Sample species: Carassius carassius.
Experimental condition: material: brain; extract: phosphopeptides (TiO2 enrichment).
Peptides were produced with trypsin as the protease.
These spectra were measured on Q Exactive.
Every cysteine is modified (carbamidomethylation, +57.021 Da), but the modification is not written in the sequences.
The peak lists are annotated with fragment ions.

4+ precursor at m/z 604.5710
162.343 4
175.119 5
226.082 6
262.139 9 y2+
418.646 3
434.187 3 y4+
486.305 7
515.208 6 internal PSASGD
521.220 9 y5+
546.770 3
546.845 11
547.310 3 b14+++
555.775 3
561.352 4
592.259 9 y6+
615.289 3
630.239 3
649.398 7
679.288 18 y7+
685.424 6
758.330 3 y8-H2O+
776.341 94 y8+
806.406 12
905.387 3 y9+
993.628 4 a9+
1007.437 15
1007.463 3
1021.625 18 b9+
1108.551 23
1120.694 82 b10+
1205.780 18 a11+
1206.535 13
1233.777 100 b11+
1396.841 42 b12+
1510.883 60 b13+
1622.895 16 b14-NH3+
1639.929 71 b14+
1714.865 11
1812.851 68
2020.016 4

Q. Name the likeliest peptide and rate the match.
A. KRRPTPATLVIYNEPSASGDDK
Reliability: almost certain, 99%